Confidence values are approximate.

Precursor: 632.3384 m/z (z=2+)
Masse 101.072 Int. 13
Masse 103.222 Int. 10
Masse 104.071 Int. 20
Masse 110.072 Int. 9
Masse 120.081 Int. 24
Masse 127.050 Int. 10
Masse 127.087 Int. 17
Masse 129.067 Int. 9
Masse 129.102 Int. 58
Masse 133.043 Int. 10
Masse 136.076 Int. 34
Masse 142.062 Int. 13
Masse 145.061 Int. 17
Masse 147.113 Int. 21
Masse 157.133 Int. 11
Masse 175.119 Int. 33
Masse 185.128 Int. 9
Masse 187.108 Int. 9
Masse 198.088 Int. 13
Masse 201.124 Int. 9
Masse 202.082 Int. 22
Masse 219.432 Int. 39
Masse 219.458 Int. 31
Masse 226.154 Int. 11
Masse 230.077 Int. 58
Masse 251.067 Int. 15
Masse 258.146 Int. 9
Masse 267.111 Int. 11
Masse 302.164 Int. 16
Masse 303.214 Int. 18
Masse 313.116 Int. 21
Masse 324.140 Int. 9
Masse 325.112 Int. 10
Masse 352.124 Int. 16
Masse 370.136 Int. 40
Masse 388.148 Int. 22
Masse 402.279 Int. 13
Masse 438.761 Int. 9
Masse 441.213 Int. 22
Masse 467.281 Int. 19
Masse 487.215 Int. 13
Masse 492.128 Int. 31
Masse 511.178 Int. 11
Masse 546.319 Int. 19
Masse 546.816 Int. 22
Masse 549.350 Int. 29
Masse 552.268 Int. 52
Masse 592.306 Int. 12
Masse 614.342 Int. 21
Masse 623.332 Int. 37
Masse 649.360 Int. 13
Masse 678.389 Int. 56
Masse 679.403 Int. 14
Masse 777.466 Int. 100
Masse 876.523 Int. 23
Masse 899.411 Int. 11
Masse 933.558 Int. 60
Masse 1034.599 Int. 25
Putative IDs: {"(cam)-DGTGVVEFVRK": "fair, 80%", "D(cam)GTGVVEFVRK": "speculative, 10%"}
These differ only in where the modification sits.
From protein: Serine/arginine-rich splicing factor 1 (SRSF1, Q07955)
Taxon: Homo sapiens
Neutral mass: 1262.662 Da
Fragment ions (first sequence): immonium F (120.081), y1-18 (129.102), a1 (145.061), y1 (147.113), a2 (202.082), b2 (230.077), internal-TGV (258.146), y2 (303.214), b3-18 (313.116), b4-18 (370.136), b4 (388.148), y3 (402.279), y7^2+ (438.761), y8^2+ (467.281), b5 (487.215), y10^2+ (546.319), y10^2+ 13C (546.816), y4 (549.350), precursor-18^2+ (623.332), y5 (678.389), y6 (777.466), y7 (876.523), y8 (933.558), y9 (1034.599)

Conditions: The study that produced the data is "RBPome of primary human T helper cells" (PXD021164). The sample was obtained from Homo sapiens. Recorded for this sample: material: induced regulatory CD4+ T cells; treatment: UV crosslinking; extract: oligo-dT RNA interactome capture eluate, RNase treated. The enzyme used for digestion was trypsin. Instrument: Q Exactive HF (fragmentation by HCD).